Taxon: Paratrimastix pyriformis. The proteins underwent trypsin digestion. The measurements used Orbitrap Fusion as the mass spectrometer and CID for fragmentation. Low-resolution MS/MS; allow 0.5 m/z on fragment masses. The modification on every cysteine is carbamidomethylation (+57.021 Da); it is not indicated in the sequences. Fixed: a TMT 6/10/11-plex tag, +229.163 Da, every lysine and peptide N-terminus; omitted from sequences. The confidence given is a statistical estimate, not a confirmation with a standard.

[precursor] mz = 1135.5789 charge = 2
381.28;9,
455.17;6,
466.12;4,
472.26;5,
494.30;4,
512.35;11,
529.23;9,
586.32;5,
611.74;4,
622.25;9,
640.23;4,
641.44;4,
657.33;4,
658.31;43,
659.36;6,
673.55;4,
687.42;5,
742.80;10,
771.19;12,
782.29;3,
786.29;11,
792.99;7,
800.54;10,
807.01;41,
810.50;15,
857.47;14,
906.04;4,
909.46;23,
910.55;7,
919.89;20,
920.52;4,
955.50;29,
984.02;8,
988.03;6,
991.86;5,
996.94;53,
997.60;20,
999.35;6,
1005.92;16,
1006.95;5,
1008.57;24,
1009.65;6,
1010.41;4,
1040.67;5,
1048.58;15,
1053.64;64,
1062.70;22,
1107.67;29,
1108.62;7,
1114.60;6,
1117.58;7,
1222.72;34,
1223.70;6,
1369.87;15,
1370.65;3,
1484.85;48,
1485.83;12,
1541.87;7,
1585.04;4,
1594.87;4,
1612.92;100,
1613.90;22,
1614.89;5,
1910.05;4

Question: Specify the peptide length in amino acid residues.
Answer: Residues: 19.

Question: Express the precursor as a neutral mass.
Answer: Multiplying (m/z − 1.00728) by 2 gives a neutral mass of 2269.143 Da.

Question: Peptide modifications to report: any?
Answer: Nope.

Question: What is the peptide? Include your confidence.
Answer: IENSHVVVDFDGAPEATIQ [99%]

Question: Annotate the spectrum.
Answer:
658.31  y6
786.29  y8
1048.58  y10
472.26  b2
586.32  b3
673.55  b4
810.50  b5
909.46  b6
1008.57  b7
1107.67  b8
1222.72  b9
1369.87  b10
1484.85  b11
742.80  b11²⁺
1541.87  b12
1612.92  b13
807.01  b13²⁺
919.89  b15²⁺
1910.05  b16
1005.92  b17²⁺
1062.70  b18²⁺
640.23  y6-H2O
1594.87  b13-H2O
1053.64  b18-H2O²⁺
782.29  a5
955.50  b16²⁺ or y18-H2O²⁺
659.36  y6 isotope
910.55  b6 isotope
1009.65  b7 isotope
1108.62  b8 isotope
1223.70  b9 isotope
1485.83  b11 isotope
1613.90  b13 isotope

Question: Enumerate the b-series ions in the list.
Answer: b2, b3, b4, b5, b6, b7, b8, b9, b10, b11, b12, b13, b15, b16, b17 and b18.

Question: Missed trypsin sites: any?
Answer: The peptide contains none.

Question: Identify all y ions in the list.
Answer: y6, y8 and y10.

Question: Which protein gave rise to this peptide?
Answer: Cofilin (PAPYR_2165, A0ABQ8UTA7), residues 32 to 50.